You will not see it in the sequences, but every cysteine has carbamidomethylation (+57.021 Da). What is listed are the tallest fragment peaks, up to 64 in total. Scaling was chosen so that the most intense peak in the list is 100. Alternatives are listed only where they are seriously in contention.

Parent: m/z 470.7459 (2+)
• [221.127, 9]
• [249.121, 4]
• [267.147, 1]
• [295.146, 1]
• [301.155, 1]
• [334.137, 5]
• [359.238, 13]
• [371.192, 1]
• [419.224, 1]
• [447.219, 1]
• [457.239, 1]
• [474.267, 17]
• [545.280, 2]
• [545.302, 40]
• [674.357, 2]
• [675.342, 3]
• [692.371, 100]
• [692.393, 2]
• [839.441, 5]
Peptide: TFFADLAR
Match confidence: 0.99
Chemical formula: C44H65N11O12
Calculated monoisotopic mass: 939.4814 Da
Explained intensity: 97%
Backbone bonds with an ion: 5 of 7
Taxon: Caulobacter vibrioides
Order not fixed by the main ion series: L6-R8
Interpreted peaks:
* 221.127 = a2
* 249.121 = b2
* 267.147 = int FF-CO
* 295.146 = int FF
* 334.137 = int FAD
* 359.238 = y3
* 371.192 = int ADLA
* 447.219 = int FADL
* 457.239 = y4-NH3
* 474.267 = y4
* 545.302 = y5
* 674.357 = y6-H2O
* 675.342 = y6-NH3
* 692.371 = y6
* 839.441 = y7

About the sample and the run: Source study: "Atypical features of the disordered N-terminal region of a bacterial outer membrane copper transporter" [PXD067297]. Sampled organism(s): Caulobacter vibrioides NA1000. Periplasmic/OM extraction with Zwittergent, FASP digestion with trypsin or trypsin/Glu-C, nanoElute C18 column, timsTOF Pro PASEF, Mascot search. Sample conditions: strain: NA1000; medium: PYE. The peptides result from digestion with trypsin. Recorded on timsTOF Pro.